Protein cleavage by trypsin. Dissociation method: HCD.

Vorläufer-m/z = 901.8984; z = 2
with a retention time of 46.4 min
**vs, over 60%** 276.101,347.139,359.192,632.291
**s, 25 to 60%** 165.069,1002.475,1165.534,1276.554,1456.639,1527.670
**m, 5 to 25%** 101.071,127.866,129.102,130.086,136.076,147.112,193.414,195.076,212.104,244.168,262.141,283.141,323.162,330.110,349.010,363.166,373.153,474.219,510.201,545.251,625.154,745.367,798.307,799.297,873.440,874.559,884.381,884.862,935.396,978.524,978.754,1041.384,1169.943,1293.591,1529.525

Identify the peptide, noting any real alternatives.
M[Oxidation]QAYQYEQISADPDK [secure]

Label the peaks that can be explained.
- imm. Q, 101.071
- y1-H2O, 129.102
- y1-NH3, 130.086
- imm. Y, 136.076
- y1, 147.112
- b2-CH4SO, 212.104
- y2, 262.141
- b2, 276.101
- b3-CH4SO, 283.141
- b3-NH3, 330.110
- b3, 347.139
- y3, 359.192
- int QAY, 363.166
- y4, 474.219
- b4, 510.201
- y5, 545.251
- y6, 632.291
- y7, 745.367
- y8, 873.440
- y9, 1002.475
- b8-NH3, 1041.384
- y10, 1165.534
- y11-NH3, 1276.554
- y11, 1293.591
- y12, 1456.639
- y13, 1527.670

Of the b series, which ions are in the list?
b2, b3 and b4.

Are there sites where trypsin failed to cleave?
None present.

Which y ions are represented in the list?
y1, y2, y3, y4, y5, y6, y7, y8, y9, y10, y11, y12 and y13.